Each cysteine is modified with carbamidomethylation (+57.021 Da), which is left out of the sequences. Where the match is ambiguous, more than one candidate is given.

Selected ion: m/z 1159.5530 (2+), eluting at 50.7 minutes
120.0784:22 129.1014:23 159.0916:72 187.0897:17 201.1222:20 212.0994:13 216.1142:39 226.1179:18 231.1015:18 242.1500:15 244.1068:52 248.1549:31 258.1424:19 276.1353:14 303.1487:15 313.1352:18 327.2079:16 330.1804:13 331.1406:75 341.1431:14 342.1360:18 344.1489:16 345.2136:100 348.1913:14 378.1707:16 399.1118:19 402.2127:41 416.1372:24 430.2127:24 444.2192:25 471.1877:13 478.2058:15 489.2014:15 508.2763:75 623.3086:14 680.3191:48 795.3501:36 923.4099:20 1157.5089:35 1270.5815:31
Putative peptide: VSGWLQTEFLSFQDGDYPTK (prob. 90%)
Mods: none; Elemental formula: C107H152N24O34; Explained intensity: 71%; Backbone bonds with an ion: 9 of 19; From protein: Acrosin-binding protein (ACRBP, G1SKA8); Protein positions: 450-469
Marked peaks: 120.0784 Imm-F, 129.1014 y1-H2O, 159.0916 Imm-W, 201.1222 int. LS, 216.1142 int. GW-CO, 226.1179 b3-H2O, 242.1500 int. LQ, 244.1068 int. GW, 276.1353 int. FQ, 330.1804 int. FLS-H2O, 331.1406 int. SGW, 345.2136 y3, 348.1913 int. FLS, 402.2127 a4, 430.2127 b4, 508.2763 y4, 623.3086 y5, 680.3191 y6, 795.3501 y7, 923.4099 y8, 1157.5089 y10, 1270.5815 y11

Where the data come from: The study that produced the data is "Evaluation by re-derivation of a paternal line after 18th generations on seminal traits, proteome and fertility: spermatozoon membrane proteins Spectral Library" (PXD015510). organism=Oryctolagus cuniculus cuniculus. Conditions of this sample: strain: paternal line R; material: spermatozoa. Protein digestion was performed with trypsin. Measured on TripleTOF 5600.